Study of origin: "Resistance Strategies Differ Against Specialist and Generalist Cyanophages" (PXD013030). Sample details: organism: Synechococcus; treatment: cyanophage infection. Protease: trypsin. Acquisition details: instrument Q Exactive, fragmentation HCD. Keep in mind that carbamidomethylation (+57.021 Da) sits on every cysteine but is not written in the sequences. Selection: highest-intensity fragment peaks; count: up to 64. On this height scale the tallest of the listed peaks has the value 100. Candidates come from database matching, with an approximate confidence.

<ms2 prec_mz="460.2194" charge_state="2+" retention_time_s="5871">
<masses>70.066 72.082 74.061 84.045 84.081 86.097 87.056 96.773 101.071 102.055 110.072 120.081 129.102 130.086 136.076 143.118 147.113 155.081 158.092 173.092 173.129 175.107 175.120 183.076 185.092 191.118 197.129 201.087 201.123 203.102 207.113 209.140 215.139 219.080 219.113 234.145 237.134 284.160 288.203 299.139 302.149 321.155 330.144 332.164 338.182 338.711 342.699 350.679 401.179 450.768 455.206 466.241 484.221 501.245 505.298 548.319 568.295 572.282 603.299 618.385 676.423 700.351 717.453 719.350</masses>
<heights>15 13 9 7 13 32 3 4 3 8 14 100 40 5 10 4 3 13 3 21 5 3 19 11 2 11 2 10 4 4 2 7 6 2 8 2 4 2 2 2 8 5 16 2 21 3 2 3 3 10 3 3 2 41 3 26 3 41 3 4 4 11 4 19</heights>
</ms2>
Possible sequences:
  EAFAYYR, 0.99
Modifications: none
Intensity explained: 53%
Measured neutral mass: 918.424 Da
Assigned peaks: F immonium (120.081) | y3 (501.245) | y4 (572.282) | y2 (338.182) | a2 (173.092) | y1 (175.120) | y5 (719.350) | b3-H2O (330.144) | internal-AF-CO (191.118) | b2-H2O (183.076) | b2 (201.087) | Y immonium (136.076) | a1 (102.055) | internal-AF (219.113) | E-H2O immonium (84.045) | y2-NH3 (321.155) | y1-NH3 (158.092) | b4-H2O (401.179) | y3-NH3 (484.221)